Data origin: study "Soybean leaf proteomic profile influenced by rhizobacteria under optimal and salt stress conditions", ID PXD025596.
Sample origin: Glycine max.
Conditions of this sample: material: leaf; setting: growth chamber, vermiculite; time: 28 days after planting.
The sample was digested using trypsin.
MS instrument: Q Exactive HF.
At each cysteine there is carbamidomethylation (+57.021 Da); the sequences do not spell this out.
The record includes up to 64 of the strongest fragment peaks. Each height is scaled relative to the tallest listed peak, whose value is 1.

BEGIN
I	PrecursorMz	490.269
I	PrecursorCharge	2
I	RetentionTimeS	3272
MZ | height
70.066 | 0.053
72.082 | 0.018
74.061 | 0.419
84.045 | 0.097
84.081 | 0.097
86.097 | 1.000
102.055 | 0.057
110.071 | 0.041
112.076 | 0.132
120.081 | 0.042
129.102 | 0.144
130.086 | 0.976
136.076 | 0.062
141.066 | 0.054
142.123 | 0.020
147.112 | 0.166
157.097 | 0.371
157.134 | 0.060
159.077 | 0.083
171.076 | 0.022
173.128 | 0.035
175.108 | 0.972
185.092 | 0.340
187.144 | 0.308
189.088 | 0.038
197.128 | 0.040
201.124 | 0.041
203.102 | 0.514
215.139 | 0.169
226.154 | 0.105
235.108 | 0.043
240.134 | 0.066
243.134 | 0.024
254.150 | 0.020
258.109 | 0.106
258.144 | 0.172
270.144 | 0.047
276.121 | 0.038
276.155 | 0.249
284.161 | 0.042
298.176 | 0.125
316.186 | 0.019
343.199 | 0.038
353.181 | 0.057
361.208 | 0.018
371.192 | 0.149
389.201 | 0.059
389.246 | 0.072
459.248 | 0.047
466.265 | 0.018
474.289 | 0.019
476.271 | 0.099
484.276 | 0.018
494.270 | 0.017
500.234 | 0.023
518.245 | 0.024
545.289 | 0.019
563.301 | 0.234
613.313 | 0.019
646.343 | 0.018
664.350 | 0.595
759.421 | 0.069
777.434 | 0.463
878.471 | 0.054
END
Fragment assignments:
147.112  y1 +K
276.155  y2 +E
476.271  y4 +SI
563.301  y5 +S
664.350  y6 +T
777.434  y7 +L
203.102  b2 +TT
316.186  b3 +L
129.102  y1-H2O
130.086  y1-NH3
258.144  y2-H2O
459.248  y4-NH3
545.289  y5-H2O
646.343  y6-H2O
759.421  y7-H2O
185.092  b2-H2O
298.176  b3-H2O
74.061  a1
175.108  a2
171.076  int(TS-H2O)
173.128  int(SI-CO)
187.144  int(TL-CO)
189.088  int(TS)
197.128  int(TL-H2O)
201.124  int(SI)
215.139  int(TL)
243.134  int(IE)
389.201  int(LTSS)
84.045  immonium E-H2O
84.081  immonium K-NH3
86.097  immonium L/I
102.055  immonium E
Peptide: TTLTSSIEK
Posterior probability: 99%
Elemental formula: C41H74N10O17; Calculated mass: 978.5233 Da; Matched intensity: 80%; Bond coverage: 6 of 8